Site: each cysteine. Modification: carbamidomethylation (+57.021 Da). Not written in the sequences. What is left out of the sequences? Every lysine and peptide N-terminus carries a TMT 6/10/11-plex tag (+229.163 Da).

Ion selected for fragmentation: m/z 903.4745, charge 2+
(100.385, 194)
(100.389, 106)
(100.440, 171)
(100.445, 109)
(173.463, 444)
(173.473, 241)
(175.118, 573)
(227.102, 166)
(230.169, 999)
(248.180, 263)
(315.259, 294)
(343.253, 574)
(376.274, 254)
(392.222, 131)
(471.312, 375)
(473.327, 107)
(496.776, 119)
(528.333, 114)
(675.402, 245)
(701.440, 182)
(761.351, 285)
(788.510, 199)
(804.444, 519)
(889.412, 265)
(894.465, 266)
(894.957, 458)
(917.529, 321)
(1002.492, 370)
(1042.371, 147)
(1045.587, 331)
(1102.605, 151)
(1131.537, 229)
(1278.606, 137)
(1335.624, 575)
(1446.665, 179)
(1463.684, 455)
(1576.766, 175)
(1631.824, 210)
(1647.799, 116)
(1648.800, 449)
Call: LQGFELQGSQAAGDR
How sure: 0.90
Mods: only the fixed ones
Molecular formula: C74[13C]4H125N22[15N]O26
Backbone bonds with an ion: 9 of 14
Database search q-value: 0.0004
From protein: Pre-mRNA processing factor 4 (PRP4)-like domain-containing protein (CTHT_0054790, G0SBU2)
Location: 190-204
Precursor neutral mass: 1804.934 Da
Order not fixed by the main ion series: S9-D14
Annotation: y1 = 175.12, tag ion = 230.17, a1 = 315.26, b1 = 343.25, b2 = 471.31, b3 = 528.33, b4 = 675.40, y8 = 761.35, b5 = 804.44, y9 = 889.41, p-H2O²⁺ = 894.47, p-NH3²⁺ = 894.96, b6 = 917.53, y10 = 1002.49, b7 = 1045.59, b8 = 1102.61, y11 = 1131.54, y12 = 1278.61, y13 = 1335.62, y14-NH3 = 1446.67, y14 = 1463.68, b14 = 1631.82

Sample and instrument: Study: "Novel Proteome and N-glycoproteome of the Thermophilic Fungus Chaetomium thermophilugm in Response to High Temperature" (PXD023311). Organism(s): Thermochaetoides thermophila. Sample conditions: strain: CGMCC 3.17990; material: mycelium; medium: CCM medium; time: 3 days growth; temperature: 30, 50 and 55 °C mixed in one TMT set; fraction: 2. The proteins were cleaved with trypsin. MS instrument: Q Exactive Plus | fragmentation: HCD.